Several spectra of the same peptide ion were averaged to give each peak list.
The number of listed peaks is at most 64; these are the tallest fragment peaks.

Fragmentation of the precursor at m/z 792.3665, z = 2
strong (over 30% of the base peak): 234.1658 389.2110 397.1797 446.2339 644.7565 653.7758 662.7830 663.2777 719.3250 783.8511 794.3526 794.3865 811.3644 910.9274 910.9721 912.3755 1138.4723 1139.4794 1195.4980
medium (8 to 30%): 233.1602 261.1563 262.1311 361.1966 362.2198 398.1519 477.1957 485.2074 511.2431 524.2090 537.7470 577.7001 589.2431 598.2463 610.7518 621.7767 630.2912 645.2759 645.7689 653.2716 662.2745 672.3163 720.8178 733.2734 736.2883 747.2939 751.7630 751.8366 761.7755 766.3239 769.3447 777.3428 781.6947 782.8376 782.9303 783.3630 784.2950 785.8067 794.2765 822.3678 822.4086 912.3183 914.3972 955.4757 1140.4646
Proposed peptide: FLQGPETDM(+15.99)STVDK - near certain, 99%
Modified residues: oxidation on M9
Calculated mass: 1582.7185 Da
Share of listed intensity explained: 40%
Peaks accounted for: 262.1311 (y2), 361.1966 (y3), 811.3644 (y7), 912.3755 (y8), 1138.4723 (y10), 1195.4980 (y11), 598.2463 (y11 2+), 662.2745 (y12 2+), 261.1563 (b2), 389.2110 (b3), 446.2339 (b4), 672.3163 (b6), 794.2765 (y7-NH3), 397.1797 (y7-H2O 2+), 589.2431 (y11-H2O 2+), 653.2716 (y12-H2O 2+), 653.7758 (y12-NH3 2+), 233.1602 (a2), 783.3630 (prec-H2O 2+), 783.8511 (prec-NH3 2+), 1139.4794 (y10 isotope), 1140.4646 (y10 2nd isotope)

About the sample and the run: organism=Zea mays. MS2 fragmentation method: CID.